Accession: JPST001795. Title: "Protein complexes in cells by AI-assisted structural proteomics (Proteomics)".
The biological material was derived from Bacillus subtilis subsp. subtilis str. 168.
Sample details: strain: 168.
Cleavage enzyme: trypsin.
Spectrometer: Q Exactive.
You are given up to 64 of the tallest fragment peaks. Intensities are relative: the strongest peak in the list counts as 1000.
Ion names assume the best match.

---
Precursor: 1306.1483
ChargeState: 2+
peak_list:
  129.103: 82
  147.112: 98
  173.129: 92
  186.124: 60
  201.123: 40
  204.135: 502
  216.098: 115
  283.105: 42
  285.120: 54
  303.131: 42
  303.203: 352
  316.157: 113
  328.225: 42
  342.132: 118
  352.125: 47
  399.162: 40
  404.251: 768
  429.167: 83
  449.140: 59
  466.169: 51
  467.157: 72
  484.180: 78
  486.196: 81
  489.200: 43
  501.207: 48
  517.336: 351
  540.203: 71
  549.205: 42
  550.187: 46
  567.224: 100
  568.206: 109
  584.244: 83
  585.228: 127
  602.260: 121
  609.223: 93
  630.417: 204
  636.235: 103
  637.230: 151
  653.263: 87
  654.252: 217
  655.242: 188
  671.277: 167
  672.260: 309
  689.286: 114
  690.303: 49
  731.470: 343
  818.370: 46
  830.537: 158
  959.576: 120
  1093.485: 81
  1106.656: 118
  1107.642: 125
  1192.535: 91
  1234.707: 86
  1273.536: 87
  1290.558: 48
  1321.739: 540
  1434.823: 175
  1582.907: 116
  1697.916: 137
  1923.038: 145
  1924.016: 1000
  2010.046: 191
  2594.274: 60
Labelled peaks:
  147.112 y1
  204.135 y2
  303.203 y3
  404.251 y4
  517.336 y5
  630.417 y6
  731.470 y7
  830.537 y8
  959.576 y9
  1106.656 y10
  1234.707 y11
  1321.739 y12
  1434.823 y13
  2010.046 y18
  501.207 b6
  602.260 b7
  689.286 b8
  1290.558 b13
  129.103 y1-H2O
  186.124 y2-H2O
  283.105 b4-NH3
  484.180 b6-NH3
  584.244 b7-H2O
  585.228 b7-NH3
  671.277 b8-H2O
  672.260 b8-NH3
  1273.536 b13-NH3
  173.129 internal LS-CO
  201.123 internal LS
  216.098 internal NT
  285.120 internal SNT-H2O
  303.131 internal SNT
  328.225 internal TLL
  342.132 internal PED
  489.200 internal PEDF
Candidates:
#1 ANGGSNTSPEDFLSQFEVTLLTVGK (secure)
Modifications: none | Molecular formula: C114H179N29O41 | Calculated monoisotopic mass: 2610.2813 Da | Explained intensity: 62% | Backbone bonds with an ion: 16 of 24 | Protein: Major biofilm matrix component (tasA, P54507) | Stretches of unproven order: A1-N6, P9-F12